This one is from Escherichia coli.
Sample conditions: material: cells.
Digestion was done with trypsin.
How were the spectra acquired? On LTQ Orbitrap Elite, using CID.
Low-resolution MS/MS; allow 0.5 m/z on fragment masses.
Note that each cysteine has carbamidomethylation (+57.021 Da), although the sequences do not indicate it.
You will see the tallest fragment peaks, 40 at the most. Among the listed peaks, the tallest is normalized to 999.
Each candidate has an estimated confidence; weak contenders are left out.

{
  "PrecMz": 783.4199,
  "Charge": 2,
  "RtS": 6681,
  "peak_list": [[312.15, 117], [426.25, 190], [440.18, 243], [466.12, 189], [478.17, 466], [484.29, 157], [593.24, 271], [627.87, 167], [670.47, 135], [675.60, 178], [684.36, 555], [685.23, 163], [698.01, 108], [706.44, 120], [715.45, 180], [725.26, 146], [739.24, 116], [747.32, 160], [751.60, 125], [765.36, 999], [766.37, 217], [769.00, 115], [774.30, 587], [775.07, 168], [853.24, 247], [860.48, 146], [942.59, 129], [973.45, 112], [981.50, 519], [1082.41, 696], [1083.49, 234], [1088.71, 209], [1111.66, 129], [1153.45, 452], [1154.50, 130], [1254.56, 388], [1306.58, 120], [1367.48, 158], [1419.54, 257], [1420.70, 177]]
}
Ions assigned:
- y9, 1082.41
- precursor-H2O++, 774.30
- y12++, 684.36
- y8, 981.50
- y4, 478.17
- y10, 1153.45
- y11, 1254.56
- y5, 593.24
- b13, 1419.54
- y7, 853.24
- y9 iso1, 1083.49
- b10, 1088.71
- b5-H2O, 466.12
- b13 iso1, 1420.70
- y11++, 627.87
- y12, 1367.48
- b5, 484.29
- b8, 860.48
- y10 iso1, 1154.50
- y6, 706.44
- b12, 1306.58
- b3, 312.15
- b9, 973.45
Leading candidate: VVITATQM(ox)LDSMIK
Reliability: confident
Modified residues: oxidation on M8
Calculated monoisotopic mass: 1564.8205 Da
Explained intensity: 65%
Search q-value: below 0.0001
Source protein: Pyruvate kinase I (pykF, P0AD62)
Residues: 273-286
Species: Escherichia coli